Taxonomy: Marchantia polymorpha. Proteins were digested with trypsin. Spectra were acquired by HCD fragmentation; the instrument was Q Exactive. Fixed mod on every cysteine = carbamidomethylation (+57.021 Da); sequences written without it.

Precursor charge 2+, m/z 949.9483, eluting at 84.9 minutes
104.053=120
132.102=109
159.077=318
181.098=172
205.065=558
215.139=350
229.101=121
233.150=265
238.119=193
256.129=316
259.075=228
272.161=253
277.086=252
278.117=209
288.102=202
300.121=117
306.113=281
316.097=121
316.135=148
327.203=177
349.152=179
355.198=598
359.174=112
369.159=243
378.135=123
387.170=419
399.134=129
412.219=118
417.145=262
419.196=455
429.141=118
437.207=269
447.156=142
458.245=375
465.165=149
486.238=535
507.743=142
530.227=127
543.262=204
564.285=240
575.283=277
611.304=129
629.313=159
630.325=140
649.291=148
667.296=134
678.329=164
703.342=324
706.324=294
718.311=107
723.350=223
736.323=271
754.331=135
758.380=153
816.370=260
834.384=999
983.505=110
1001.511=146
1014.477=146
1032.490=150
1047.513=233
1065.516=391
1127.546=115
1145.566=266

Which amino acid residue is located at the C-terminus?
L/I (leucine or isoleucine).

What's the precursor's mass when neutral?
Mass (neutral) 1897.882 Da, computed as (m/z − 1.00728) × 2.

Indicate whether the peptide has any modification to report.
Yes, oxidation on M15.

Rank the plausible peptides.
MPSAVGYQPTLSTEM[Oxidation]GTL
Conf.: almost certain, 99%
Also possible: -

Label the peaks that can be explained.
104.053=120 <Imm-M>
132.102=109 <y1>
159.077=318 <int(SA)>
181.098=172 <unassigned>
205.065=558 <int(M[Oxidation]G)>
215.139=350 <y2-H2O>
229.101=121 <b2>
233.150=265 <y2>
238.119=193 <int(PSA-H2O)>
256.129=316 <int(PSA)>
259.075=228 <int(EM[Oxidation]-H2O)>
272.161=253 <y3-H2O>
277.086=252 <int(EM[Oxidation])>
278.117=209 <unassigned>
288.102=202 <int(M[Oxidation]GT-H2O)>
300.121=117 <unassigned>
306.113=281 <int(M[Oxidation]GT)>
316.097=121 <unassigned>
316.135=148 <b3>
327.203=177 <unassigned>
349.152=179 <int(GYQ)>
355.198=598 <int(PSAV)>
359.174=112 <a4>
369.159=243 <b4-H2O>
378.135=123 <int(TEM[Oxidation])>
387.170=419 <b4>
399.134=129 <unassigned>
412.219=118 <int(PSAVG)>
417.145=262 <unassigned>
419.196=455 <y4-H2O>
429.141=118 <unassigned>
437.207=269 <y4>
447.156=142 <unassigned>
458.245=375 <a5>
465.165=149 <int(STEM[Oxidation])>
486.238=535 <b5>
507.743=142 <unassigned>
530.227=127 <unassigned>
543.262=204 <b6>
564.285=240 <unassigned>
575.283=277 <int(PSAVGY)>
611.304=129 <unassigned>
629.313=159 <int(PTLSTE)>
630.325=140 <unassigned>
649.291=148 <y6-H2O>
667.296=134 <y6>
678.329=164 <a7>
703.342=324 <unassigned>
706.324=294 <b7>
718.311=107 <unassigned>
723.350=223 <unassigned>
736.323=271 <y7-H2O>
754.331=135 <y7>
758.380=153 <unassigned>
816.370=260 <b8-H2O>
834.384=999 <b8>
983.505=110 <unassigned>
1001.511=146 <y10-CH4SO>
1014.477=146 <b10-H2O>
1032.490=150 <b10>
1047.513=233 <y10-H2O>
1065.516=391 <y10>
1127.546=115 <unassigned>
1145.566=266 <b11>

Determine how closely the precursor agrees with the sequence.
The error is +1.0 ppm, given a calculated m/z of 949.9474.

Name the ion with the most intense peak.
Assignment for m/z 834.384: b8, i.e. the first 8 residues (MPSAVGYQ), charge 1+.

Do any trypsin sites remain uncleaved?
There are none.